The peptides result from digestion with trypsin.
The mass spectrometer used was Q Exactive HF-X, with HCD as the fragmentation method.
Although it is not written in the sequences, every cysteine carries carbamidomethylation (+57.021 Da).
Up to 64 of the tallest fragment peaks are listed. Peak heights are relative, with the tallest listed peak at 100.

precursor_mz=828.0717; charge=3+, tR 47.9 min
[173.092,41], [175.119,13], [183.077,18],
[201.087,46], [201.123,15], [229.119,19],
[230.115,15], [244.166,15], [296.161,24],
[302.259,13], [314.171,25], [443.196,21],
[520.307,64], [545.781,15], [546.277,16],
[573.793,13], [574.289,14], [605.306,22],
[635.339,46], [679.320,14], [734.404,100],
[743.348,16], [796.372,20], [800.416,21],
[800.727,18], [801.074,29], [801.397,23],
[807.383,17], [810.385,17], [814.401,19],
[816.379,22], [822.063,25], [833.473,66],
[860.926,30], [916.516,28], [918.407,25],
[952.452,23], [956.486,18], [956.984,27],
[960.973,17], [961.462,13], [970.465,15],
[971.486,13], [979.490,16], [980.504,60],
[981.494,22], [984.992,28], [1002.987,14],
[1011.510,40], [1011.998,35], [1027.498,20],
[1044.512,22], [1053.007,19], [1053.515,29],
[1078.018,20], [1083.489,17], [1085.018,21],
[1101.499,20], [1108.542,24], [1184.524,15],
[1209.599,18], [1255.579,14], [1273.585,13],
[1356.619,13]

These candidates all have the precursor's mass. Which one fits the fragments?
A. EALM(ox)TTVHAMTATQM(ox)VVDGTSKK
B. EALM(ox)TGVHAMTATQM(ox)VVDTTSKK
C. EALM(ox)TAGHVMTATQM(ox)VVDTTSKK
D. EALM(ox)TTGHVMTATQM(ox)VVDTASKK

A fits best.

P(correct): 99%
Peaks accounted for: y5 520.307, y6 635.339, y7 734.404, y8 833.473, y9 980.504, y11 1209.599, y11 2+ 605.306, y16 2+ 860.926, y18 2+ 960.973, y19 2+ 1011.510, y20 2+ 1085.018, b2 201.087, b3 314.171, b9 970.465, b10 1101.499, b12 1273.585, y10-H2O 2+ 545.781, y10-NH3 2+ 546.277, y19-NH3 2+ 1002.987, b2-H2O 183.077, b3-H2O 296.161, b4-H2O 443.196, b9-H2O 952.452, b10-H2O 1083.489, b11-H2O 1184.524, b12-H2O 1255.579, b13-H2O 1356.619, b14-NH3 2+ 743.348, a2 173.092, precursor-H2O 3+ 822.063, internal TV 201.123, internal TQ 230.115